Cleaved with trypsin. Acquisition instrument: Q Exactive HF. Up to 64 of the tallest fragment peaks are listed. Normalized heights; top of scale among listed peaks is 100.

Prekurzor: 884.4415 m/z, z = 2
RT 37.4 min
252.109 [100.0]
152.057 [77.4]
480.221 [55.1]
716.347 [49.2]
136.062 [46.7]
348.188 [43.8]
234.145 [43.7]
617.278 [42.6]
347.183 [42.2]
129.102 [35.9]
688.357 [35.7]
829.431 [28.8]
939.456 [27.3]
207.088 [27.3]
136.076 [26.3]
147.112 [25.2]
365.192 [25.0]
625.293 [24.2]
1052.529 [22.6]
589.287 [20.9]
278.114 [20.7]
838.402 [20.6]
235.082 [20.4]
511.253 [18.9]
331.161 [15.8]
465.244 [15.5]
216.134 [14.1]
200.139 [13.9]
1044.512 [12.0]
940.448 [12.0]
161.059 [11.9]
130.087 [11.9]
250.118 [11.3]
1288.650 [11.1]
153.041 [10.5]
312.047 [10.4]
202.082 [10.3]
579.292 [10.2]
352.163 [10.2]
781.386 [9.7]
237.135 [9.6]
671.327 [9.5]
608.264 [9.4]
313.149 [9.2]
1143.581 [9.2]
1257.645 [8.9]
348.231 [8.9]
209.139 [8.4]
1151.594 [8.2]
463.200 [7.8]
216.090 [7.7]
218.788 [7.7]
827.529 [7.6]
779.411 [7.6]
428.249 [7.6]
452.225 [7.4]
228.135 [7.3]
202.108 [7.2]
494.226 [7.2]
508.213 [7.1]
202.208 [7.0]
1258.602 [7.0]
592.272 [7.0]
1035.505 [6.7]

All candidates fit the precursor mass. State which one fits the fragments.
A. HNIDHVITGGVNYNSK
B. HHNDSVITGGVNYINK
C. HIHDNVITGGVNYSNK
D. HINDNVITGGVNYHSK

Choice A, HNIDHVITGGVNYNSK.

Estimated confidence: 99%
Ions assigned:
- y1, 147.112
- y2, 234.145
- y3, 348.188
- y4, 511.253
- y5, 625.293
- y7, 781.386
- y8, 838.402
- y9, 939.456
- y10, 1052.529
- y11, 1151.594
- y12, 1288.650
- b2, 252.109
- b3, 365.192
- b4, 480.221
- b5, 617.278
- b6, 716.347
- b7, 829.431
- b10, 1044.512
- b11, 1143.581
- b12, 1257.645
- y1-H2O, 129.102
- y1-NH3, 130.087
- y2-H2O, 216.134
- y3-NH3, 331.161
- y4-NH3, 494.226
- y5-NH3, 608.264
- y10-NH3, 1035.505
- b2-NH3, 235.082
- b3-H2O, 347.183
- b4-NH3, 463.200
- a4, 452.225
- a5, 589.287
- a6, 688.357
- int NI-CO, 200.139
- int NS, 202.082
- int HV-CO, 209.139
- int NI, 228.135
- int HV, 237.135
- int NY-CO, 250.118
- int NY, 278.114
- int DHV, 352.163
- int IDHV, 465.244
- imm Y, 136.076